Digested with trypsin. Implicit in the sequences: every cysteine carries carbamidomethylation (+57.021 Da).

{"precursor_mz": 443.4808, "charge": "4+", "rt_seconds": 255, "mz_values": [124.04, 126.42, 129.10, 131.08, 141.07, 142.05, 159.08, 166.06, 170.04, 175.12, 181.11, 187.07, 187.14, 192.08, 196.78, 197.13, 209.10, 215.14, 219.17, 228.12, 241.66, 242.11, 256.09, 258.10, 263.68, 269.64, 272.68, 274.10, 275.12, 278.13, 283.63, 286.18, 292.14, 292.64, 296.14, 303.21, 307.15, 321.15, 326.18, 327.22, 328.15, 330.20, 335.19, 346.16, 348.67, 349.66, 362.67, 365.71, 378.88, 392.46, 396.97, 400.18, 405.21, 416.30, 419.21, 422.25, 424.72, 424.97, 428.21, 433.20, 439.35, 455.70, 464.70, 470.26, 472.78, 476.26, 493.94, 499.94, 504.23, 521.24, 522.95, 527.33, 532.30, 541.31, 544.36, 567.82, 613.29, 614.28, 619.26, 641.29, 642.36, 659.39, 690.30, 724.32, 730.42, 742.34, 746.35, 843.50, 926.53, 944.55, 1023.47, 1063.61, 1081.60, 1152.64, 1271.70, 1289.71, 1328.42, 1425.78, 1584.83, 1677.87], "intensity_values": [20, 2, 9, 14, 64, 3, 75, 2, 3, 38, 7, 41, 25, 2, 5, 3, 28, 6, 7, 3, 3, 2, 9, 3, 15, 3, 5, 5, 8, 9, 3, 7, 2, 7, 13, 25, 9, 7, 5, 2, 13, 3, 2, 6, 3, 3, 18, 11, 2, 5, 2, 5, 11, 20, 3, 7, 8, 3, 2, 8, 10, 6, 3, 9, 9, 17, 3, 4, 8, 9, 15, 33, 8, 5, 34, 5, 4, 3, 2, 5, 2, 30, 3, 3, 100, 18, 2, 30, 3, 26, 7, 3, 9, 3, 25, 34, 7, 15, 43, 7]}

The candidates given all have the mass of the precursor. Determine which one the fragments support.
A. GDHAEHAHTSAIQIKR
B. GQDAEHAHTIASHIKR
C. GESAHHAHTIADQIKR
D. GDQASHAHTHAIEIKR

C (GESAHHAHTIADQIKR). Matches (b and y ions) = 6 for A, 3 for B, 27 for C and 3 for D.

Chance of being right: 0.99
Annotation: 159.08 a2 | 175.12 y1 | 181.11 int AH-CO | 187.07 b2 | 187.14 int TI-CO | 197.13 int TI-H2O | 209.10 int AH | 215.14 int TI | 256.09 b3-H2O | 272.68 y4²⁺ | 274.10 b3 | 275.12 int HH | 278.13 int SAH-H2O | 286.18 y2-NH3 | 296.14 int SAH | 303.21 y2 | 330.20 y5²⁺ | 346.16 int AHH | 365.71 y6²⁺ | 396.97 y14⁴⁺ | 416.30 y3 | 422.25 y7²⁺ | 428.21 int IADQ | 455.70 b9-H2O²⁺ | 464.70 b9²⁺ | 472.78 y8²⁺ | 476.26 y12³⁺ | 499.94 y13³⁺ | 521.24 b10²⁺ | 527.33 y4-NH3 | 532.30 y9-H2O²⁺ | 541.31 y9²⁺ | 544.36 y4 | 567.82 y10-H2O²⁺ | 614.28 b12²⁺ | 619.26 b6 | 642.36 y5-NH3 | 659.39 y5 | 690.30 b7 | 730.42 y6 | 843.50 y7 | 926.53 y8-H2O | 944.55 y8 | 1023.47 b10-H2O | 1063.61 y9-H2O | 1081.60 y9 | 1152.64 y10 | 1271.70 y11-H2O | 1289.71 y11 | 1584.83 y14